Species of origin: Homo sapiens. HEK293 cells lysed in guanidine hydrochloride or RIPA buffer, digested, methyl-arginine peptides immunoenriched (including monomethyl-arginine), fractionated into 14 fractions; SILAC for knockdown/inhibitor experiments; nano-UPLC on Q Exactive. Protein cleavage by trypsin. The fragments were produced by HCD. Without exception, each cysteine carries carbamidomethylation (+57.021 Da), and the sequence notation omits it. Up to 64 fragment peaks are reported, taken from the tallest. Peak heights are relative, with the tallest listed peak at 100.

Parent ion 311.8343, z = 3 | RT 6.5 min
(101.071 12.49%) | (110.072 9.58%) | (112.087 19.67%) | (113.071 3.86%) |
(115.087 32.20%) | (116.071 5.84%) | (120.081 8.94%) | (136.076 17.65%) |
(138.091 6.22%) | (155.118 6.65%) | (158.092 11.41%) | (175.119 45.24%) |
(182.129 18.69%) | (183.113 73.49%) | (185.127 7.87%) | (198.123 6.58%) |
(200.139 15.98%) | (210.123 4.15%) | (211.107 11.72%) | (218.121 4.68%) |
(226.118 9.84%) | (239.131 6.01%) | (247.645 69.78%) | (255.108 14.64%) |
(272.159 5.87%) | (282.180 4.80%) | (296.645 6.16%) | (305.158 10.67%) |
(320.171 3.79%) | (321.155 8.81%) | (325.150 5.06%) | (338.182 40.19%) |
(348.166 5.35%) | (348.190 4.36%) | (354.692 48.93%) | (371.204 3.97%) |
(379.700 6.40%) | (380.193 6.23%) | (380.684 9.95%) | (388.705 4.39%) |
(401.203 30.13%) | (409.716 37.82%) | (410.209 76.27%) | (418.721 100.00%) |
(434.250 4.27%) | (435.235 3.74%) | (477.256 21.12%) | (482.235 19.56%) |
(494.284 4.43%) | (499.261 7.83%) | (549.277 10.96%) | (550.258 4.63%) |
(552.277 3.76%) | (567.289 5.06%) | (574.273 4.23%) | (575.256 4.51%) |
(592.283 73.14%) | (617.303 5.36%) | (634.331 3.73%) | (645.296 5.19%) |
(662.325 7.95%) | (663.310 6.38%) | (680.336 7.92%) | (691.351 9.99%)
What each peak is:
175.119 → y1
338.182 → y2
494.284 → y3
247.645 → y3^2+
305.158 → y4^2+
354.692 → y5^2+
418.721 → y6^2+
226.118 → b2
380.193 → b6^2+
158.092 → y1-NH3
320.171 → y2-H2O
321.155 → y2-NH3
477.256 → y3-NH3
239.131 → y3-NH3^2+
592.283 → y4-NH3
296.645 → y4-NH3^2+
691.351 → y5-NH3
409.716 → y6-H2O^2+
410.209 → y6-NH3^2+
198.123 → a2
371.204 → internal VDR
499.261 → internal QVDR
101.071 → Q immonium
112.087 → R-NH3 immonium
136.076 → Y immonium
Sequence: PQVDRYR [near certain, 99%]
Modified residues: none; Formula: C40H64N14O12; Calculated mass: 932.4828 Da; Precursor error: -1.9 ppm; Share of listed intensity explained: 62%; Bonds covered: 6 of 6; Order not fixed by the main ion series: none